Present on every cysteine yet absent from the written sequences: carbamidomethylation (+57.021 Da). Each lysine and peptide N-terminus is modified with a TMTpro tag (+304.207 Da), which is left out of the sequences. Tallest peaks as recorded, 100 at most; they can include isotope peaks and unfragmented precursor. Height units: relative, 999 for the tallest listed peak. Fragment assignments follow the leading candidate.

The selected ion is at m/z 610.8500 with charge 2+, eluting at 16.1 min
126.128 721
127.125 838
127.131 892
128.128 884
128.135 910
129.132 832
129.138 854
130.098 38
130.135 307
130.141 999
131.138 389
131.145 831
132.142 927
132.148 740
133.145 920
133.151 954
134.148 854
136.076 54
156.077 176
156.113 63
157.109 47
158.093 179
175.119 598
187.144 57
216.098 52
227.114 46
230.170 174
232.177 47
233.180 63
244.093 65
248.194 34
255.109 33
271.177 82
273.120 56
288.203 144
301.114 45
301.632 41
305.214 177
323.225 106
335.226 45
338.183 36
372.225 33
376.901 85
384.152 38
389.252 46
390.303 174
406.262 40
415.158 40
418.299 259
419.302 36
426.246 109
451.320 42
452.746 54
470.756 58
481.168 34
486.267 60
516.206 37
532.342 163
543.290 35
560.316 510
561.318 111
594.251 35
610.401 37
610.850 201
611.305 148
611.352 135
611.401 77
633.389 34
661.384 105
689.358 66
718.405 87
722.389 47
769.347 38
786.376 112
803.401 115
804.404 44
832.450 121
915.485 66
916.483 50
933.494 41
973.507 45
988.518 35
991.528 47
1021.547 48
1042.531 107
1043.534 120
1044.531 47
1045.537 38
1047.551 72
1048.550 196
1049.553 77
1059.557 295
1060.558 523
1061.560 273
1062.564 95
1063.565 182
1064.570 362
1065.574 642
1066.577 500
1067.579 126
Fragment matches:
- 126.128: tag reporter
- 127.125: tag reporter
- 127.131: tag reporter
- 128.128: tag reporter
- 128.135: tag reporter
- 129.132: tag reporter
- 129.138: tag reporter
- 130.135: tag reporter
- 130.141: tag reporter
- 131.138: tag reporter
- 131.145: tag reporter
- 132.142: tag reporter
- 132.148: tag reporter
- 133.145: tag reporter
- 133.151: tag reporter
- 134.148: tag reporter
- 157.109: y1-H2O+
- 158.093: y1-NH3+
- 175.119: y1+
- 255.109: internal GNT-H2O
- 271.177: y2-NH3+
- 273.120: internal GNT
- 288.203: y2+
- 301.114: internal NEG
- 305.214: intact tag
- 372.225: y3-NH3+
- 389.252: y3+
- 390.303: a1+
- 415.158: internal NEGN
- 418.299: b1+
- 419.302: b1+ 13C
- 486.267: y4-NH3+
- 532.342: b2+
- 543.290: y5-NH3+
- 560.316: y5+
- 561.318: y5+ 13C
- 610.850: parent++
- 611.352: parent++ 13C
- 633.389: a3+
- 661.384: b3+
- 689.358: y6+
- 718.405: b4+
- 786.376: y7-NH3+
- 803.401: y7+
- 804.404: y7+ 13C
- 832.450: b5+
- 915.485: b6-H2O+
- 916.483: b6-H2O+ 13C
- 933.494: b6+
Match: INEGNTLR (99%)
Chemical formula: C45[13C]7H90N14[15N]2O17 | Matched intensity: 74% | Protein: protein-tyrosine-phosphatase (Ptprj, A0A0G2JXZ9) | Species: Rattus norvegicus | Measured neutral mass: 1219.685 Da | Order not fixed by the main ion series: none

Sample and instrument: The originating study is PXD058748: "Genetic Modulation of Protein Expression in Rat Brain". The origin of the sample is Rattus norvegicus. Conditions of this sample: material: whole brain. The proteins underwent trypsin digestion. The fragmentation method was HCD, and the measurements were made on Orbitrap Fusion.